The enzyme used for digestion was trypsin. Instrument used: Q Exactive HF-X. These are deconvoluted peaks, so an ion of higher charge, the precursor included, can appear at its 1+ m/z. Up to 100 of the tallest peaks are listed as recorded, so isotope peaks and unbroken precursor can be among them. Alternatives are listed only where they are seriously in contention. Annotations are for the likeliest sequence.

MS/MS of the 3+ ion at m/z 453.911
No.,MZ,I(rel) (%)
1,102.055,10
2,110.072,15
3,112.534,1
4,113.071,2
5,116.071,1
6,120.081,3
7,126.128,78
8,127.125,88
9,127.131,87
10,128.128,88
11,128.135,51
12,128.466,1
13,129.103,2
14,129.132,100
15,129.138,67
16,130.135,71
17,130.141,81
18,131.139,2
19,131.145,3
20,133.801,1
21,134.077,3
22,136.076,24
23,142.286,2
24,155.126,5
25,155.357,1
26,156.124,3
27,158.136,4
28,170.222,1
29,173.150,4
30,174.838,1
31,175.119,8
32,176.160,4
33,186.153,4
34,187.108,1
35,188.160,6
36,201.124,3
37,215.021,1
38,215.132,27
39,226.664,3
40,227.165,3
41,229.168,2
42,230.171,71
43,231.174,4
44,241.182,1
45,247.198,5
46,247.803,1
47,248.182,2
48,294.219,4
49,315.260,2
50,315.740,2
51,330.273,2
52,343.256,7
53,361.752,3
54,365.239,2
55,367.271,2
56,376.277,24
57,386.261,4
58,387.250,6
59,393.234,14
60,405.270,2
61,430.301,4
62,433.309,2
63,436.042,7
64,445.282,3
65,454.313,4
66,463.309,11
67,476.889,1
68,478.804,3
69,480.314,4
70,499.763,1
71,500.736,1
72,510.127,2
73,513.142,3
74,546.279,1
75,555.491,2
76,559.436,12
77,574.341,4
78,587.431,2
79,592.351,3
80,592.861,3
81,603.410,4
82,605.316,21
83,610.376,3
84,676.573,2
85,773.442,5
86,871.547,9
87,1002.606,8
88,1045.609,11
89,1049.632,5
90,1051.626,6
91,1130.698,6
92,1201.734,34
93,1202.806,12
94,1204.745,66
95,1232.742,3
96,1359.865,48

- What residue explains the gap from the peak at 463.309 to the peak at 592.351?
  The difference is 129.042, which corresponds to glutamate (E), residue mass 129.043.

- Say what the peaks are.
  102.06 [imm. E], 126.13 [reporter ion], 127.13 [reporter ion], 127.13 [reporter ion], 128.13 [reporter ion], 128.14 [reporter ion], 129.13 [reporter ion], 129.14 [reporter ion], 130.14 [reporter ion], 130.14 [reporter ion], 131.14 [reporter ion], 131.15 [reporter ion], 136.08 [imm. Y], 230.17 [intact tag], 231.17 [intact tag iso1], 365.24 [a1], 376.28 [y1], 393.23 [b1], 463.31 [y2], 574.34 [y3-18], 592.35 [y3], 605.32 [b3]

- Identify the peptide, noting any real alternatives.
  [TMT6plex]-YPDYESK[TMT6plex]
Match probability: 95%

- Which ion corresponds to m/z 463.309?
  m/z 463.309 is labelled y2, which refers to the last 2 residues (SK), charge 1+.

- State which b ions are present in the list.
  b1 and b3.